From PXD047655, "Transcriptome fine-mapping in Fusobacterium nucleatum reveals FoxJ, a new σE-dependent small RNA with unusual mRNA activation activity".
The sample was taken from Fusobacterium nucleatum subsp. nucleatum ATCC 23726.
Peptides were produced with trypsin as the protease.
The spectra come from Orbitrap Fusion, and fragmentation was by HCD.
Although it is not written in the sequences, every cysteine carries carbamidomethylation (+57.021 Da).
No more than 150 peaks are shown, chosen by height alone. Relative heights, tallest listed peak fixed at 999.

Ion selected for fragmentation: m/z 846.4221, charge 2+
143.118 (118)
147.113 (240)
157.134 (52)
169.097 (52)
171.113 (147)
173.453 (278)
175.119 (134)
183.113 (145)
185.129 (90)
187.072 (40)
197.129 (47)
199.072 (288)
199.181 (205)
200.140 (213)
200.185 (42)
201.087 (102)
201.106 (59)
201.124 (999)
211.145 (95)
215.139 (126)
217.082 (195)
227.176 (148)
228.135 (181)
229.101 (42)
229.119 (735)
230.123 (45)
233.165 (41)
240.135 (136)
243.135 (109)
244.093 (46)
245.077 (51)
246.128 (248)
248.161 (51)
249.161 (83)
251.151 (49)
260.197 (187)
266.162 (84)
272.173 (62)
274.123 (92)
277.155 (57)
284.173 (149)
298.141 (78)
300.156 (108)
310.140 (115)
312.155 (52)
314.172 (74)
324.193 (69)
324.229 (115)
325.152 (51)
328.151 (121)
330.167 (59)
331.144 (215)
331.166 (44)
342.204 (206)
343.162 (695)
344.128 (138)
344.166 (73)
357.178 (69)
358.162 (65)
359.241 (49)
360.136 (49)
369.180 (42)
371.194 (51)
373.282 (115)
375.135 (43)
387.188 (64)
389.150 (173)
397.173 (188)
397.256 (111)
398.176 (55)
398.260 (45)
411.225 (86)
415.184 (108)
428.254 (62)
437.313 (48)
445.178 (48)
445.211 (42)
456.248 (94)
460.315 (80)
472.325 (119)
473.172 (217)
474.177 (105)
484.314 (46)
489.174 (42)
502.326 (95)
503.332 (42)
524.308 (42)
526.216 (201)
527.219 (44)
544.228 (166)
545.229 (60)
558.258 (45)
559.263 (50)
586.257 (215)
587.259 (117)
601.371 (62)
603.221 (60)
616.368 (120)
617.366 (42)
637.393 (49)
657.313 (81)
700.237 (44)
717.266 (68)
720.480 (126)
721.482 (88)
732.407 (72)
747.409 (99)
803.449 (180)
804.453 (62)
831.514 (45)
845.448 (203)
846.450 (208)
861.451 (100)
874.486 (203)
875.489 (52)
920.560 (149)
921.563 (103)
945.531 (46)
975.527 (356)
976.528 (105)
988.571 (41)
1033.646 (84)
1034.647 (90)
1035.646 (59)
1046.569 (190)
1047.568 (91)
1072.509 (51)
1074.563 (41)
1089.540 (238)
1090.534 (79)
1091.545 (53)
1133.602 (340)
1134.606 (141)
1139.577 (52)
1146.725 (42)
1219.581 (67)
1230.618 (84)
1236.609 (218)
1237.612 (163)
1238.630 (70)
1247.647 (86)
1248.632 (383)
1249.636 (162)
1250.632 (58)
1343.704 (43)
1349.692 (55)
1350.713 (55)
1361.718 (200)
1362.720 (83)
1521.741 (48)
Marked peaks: y1 +K (147.113), y2 +L (260.197), y3 +I (373.282), y4 +E (502.326), y5 +N (616.368), y6 +M (747.409), y7 +N (861.451), y9 +NN (1089.540), y10 +F (1236.609), y11 +I (1349.692), b2 +DL (229.119), b3 +N (343.162), b4 +I (456.248), y4-H2O (484.314), y9-NH3 (1072.509), y10-NH3 (1219.581), b3-H2O (325.152), a2 (201.124), a4 (428.254), int NEI (357.178), int NNM (360.136), int MNE (375.135), int NNNM (474.177), int NMNE (489.174), b2 isotope (230.123), b3 isotope (344.166), y4 isotope (503.332), y5 isotope (617.366), y9 isotope (1090.534), y9 2nd isotope (1091.545), y10 isotope (1237.612)
Sequence: DLNIFNNNMNEILK
Probability correct: 99%
Molecular formula: C73H118N20O24S | Theoretical neutral mass: 1690.8349 Da | Precursor error: -3.1 ppm | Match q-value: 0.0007 | From protein: UDP-N-acetylmuramoyl-tripeptide--D-alanyl-D-alanine ligase (murF, D5RBB5) | Organism: Fusobacterium nucleatum | Observed mass: 1690.830 Da | Order not fixed by the main ion series: D1-L2